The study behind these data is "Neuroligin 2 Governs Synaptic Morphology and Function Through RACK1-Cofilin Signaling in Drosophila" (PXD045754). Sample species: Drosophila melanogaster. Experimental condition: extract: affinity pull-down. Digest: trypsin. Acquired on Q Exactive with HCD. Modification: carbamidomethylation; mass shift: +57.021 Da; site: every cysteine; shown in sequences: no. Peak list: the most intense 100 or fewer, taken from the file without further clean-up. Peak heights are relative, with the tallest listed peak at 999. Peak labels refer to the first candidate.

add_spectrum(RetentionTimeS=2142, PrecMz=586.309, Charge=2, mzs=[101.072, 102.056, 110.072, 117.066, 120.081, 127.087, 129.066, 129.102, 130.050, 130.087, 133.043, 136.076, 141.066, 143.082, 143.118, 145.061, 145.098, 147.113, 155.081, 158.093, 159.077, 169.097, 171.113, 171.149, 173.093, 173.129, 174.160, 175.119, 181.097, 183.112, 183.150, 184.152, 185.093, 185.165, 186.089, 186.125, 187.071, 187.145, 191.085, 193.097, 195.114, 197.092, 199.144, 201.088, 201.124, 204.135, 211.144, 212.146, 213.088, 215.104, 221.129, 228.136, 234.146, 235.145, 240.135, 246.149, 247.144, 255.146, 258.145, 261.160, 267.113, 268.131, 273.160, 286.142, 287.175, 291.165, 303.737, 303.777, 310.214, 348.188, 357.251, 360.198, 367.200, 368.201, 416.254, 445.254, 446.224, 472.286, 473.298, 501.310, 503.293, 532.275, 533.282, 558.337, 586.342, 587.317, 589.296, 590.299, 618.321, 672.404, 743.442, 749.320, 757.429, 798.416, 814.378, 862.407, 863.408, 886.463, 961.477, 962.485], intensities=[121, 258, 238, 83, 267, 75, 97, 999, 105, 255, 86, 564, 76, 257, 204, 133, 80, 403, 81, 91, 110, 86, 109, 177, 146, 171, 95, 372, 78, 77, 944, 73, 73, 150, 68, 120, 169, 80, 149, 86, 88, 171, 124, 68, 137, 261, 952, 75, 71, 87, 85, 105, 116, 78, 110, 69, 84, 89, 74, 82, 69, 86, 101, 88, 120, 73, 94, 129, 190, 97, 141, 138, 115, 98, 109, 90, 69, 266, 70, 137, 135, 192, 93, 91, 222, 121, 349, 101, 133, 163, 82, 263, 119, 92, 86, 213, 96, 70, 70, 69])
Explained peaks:
| m/z | ion |
|---|---|
| 129.10 | y1-H2O |
| 130.09 | y1-NH3 |
| 133.04 | imm. C(cam) |
| 147.11 | y1 |
| 183.15 | a2 |
| 184.15 | a2 M+1 |
| 186.13 | y2-H2O |
| 204.14 | y2 |
| 211.14 | b2 |
| 212.15 | b2 M+1 |
| 273.16 | y3-H2O |
| 286.14 | y7-H2O^2 |
| 291.17 | y3 |
| 310.21 | b3 |
| 348.19 | y4 |
| 532.28 | y6 |
| 533.28 | y6 M+1 |
| 589.30 | y7 |
| 590.30 | y7 M+1 |
| 749.32 | y8 |
| 862.41 | y9 |
| 863.41 | y9 M+1 |
| 961.48 | y10 |
| 962.49 | y10 M+1 |
Peptide: PLVLCGPSGSGK
ID confidence: 99%
Formula: C50H86N14O16S
Explained intensity: 39%
Protein match: Guanylate kinase (oya, Q9VTB3)
Taxon: Drosophila melanogaster
Neutral mass: 1170.603 Da